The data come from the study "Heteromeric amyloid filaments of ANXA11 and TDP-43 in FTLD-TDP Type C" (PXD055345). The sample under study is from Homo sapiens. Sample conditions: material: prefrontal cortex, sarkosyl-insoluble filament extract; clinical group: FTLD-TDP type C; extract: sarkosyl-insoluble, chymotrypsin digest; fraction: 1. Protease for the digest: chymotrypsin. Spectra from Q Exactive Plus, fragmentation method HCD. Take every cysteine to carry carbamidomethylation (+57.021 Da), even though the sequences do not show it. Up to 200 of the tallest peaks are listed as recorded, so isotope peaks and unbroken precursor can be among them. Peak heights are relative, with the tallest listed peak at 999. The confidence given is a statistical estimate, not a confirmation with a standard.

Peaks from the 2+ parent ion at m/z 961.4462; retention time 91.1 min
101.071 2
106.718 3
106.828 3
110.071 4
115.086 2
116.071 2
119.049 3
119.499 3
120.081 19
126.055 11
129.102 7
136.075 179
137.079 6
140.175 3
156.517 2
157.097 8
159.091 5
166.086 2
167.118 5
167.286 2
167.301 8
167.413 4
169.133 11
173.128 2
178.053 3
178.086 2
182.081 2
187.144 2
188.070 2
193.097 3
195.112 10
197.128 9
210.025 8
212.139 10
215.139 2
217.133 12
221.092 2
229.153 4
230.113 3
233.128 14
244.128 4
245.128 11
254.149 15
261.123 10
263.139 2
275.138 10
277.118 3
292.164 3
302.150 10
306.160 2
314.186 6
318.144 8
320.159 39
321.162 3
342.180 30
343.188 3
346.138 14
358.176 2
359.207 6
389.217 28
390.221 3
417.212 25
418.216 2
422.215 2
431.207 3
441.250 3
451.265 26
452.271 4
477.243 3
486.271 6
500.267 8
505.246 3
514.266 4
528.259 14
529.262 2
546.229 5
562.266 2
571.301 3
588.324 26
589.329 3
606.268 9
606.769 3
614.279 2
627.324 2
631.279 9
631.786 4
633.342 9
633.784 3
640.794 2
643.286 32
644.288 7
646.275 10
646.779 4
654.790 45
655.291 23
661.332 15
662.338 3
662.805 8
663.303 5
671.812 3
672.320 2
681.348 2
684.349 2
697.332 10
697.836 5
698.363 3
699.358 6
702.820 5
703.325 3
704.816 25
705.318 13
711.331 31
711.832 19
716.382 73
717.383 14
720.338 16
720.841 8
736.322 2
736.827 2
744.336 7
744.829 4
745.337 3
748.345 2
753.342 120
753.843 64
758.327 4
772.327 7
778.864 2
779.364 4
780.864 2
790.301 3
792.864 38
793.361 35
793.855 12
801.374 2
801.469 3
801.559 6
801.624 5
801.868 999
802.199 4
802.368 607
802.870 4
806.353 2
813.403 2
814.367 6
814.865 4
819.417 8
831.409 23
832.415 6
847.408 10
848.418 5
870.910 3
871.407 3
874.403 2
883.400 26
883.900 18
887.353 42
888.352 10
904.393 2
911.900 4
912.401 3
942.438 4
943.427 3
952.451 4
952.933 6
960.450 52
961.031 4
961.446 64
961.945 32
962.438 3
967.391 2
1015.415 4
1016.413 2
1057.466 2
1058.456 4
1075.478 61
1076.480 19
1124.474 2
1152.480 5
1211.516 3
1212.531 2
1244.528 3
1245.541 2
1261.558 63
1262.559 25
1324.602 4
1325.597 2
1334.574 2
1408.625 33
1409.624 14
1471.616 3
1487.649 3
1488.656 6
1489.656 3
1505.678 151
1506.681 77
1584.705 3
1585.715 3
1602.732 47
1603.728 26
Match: VGYPPFWDEDQHRLY (confident)
Modifications: none; Chemical formula: C91H120N22O25; Monoisotopic mass: 1920.8795 Da; Bonds covered: 12 of 14; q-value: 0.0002
Peak identities: {"101.071": "imm. Q", "110.071": "imm. H", "120.081": "imm. F", "129.102": "a2", "136.075": "imm. Y", "137.079": "imm. Y 13C", "157.097": "b2", "159.091": "imm. W", "167.118": "internal-PP-CO", "182.081": "y1", "193.097": "internal-GY-CO", "195.112": "internal-PP", "217.133": "internal-PF-CO", "221.092": "internal-GY", "233.128": "internal-YP-CO", "245.128": "internal-PF", "261.123": "internal-YP", "292.164": "a3", "302.150": "b3-H2O", "318.144": "internal-GYP", "320.159": "b3", "321.162": "b3 13C", "342.180": "internal-PPF", "358.176": "internal-YPP", "389.217": "a4", "390.221": "a4 13C", "417.212": "b4", "418.216": "b4 13C", "431.207": "internal-PFW", "451.265": "y3", "452.271": "y3 13C", "486.271": "a5", "505.246": "internal-YPPF", "514.266": "b5", "528.259": "internal-PPFW", "529.262": "internal-PPFW 13C", "546.229": "internal-PFWD", "571.301": "y4-NH3", "588.324": "y4", "589.329": "y4 13C", "631.279": "y9^2+", "631.786": "y9^2+ 13C", "633.342": "a6", "643.286": "internal-PPFWD", "644.288": "internal-PPFWD 13C", "661.332": "b6", "662.338": "b6 13C", "699.358": "y5-NH3", "704.816": "y10^2+", "705.318": "y10^2+ 13C", "716.382": "y5", "717.383": "y5 13C", "736.322": "b12^2+", "736.827": "b12^2+ 13C", "744.336": "y11-H2O^2+", "753.342": "y11^2+", "753.843": "y11^2+ 13C", "772.327": "internal-PPFWDE", "790.301": "internal-PFWDED", "792.864": "y12-H2O^2+", "793.361": "y12-H2O^2+ 13C", "801.868": "y12^2+", "802.368": "y12^2+ 13C", "802.870": "y12^2+ 13C2", "813.403": "y6-H2O", "814.367": "b13^2+", "814.865": "b13^2+ 13C", "819.417": "a7", "831.409": "y6", "832.415": "y6 13C", "847.408": "b7", "848.418": "b7 13C", "870.910": "b14^2+", "871.407": "b14^2+ 13C", "883.400": "y13^2+", "883.900": "y13^2+ 13C", "942.438": "y7-H2O", "943.427": "y7-NH3", "952.933": "precursor-NH3^2+", "961.446": "precursor^2+", "961.945": "precursor^2+ 13C", "962.438": "precursor^2+ 13C2", "1057.466": "y8-H2O", "1058.456": "y8-NH3", "1075.478": "y8", "1076.480": "y8 13C", "1244.528": "y9-NH3", "1245.541": "y9-NH3 13C", "1261.558": "y9", "1262.559": "y9 13C", "1334.574": "b11", "1408.625": "y10", "1409.624": "y10 13C", "1471.616": "b12", "1488.656": "y11-NH3", "1489.656": "y11-NH3 13C", "1505.678": "y11", "1506.681": "y11 13C", "1584.705": "y12-H2O", "1585.715": "y12-H2O 13C", "1602.732": "y12", "1603.728": "y12 13C"}